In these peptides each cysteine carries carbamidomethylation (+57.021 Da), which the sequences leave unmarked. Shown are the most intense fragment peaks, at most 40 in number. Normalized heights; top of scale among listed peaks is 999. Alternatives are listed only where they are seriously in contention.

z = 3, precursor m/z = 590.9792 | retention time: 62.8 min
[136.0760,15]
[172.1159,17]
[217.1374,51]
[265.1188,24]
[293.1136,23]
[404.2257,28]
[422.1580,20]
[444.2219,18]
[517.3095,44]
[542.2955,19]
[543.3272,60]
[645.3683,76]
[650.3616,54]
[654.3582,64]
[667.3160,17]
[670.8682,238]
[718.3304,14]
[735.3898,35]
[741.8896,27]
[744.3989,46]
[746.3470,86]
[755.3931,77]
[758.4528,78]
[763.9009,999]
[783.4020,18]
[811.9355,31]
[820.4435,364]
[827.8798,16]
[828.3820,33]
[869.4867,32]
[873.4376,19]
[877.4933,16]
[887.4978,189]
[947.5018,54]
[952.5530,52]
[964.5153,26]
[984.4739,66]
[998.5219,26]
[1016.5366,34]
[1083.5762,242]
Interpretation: MLGETRPLESNPGTLR
Confidence in the match: near certain
Chemical formula: C74H127N23O25S
Theoretical neutral mass: 1769.9094 Da
Bond coverage: 8 of 15
From protein: Nucleoside diphosphate kinase (BN1205_050530, B9Q287)
Organism: Toxoplasma gondii
Measured neutral mass: 1769.916 Da
Stretches of unproven order: T5-R6, P7-L8, S10-N11, P12-R16
Fragment matches:
217.1374  a2
444.2219  internal GETR
542.2955  y10++
543.3272  y5
670.8682  y12++
735.3898  y13++
744.3989  y7
755.3931  y14-NH3++
763.9009  y14++
811.9355  y15-NH3++
820.4435  y15++
873.4376  y8
1083.5762  y10
Likely also present: YEELQITAGR (2+), giving b2 293.1136, y4 404.2257, b3 422.1580, y5 517.3095, y6 645.3683, y7 758.4528, y8 887.4978, y9 1016.5366

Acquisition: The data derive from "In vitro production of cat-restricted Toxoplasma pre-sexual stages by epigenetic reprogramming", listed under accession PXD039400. Species in the dataset: Homo sapiens and Toxoplasma gondii RH. Conditions of this sample: strain: RH AP2XII-1 mAID / AP2XI-2 mAID; material: infected human foreskin fibroblast cells; genotype: AP2XII-1 and AP2XI-2 conditional double knockdown (auxin-inducible degron); treatment: indole-3-acetic acid (AP2 depletion); time: 48 h; medium: DMEM with 10% fetal bovine serum. Proteolytic enzyme: trypsin. MS/MS acquired on Q Exactive HF.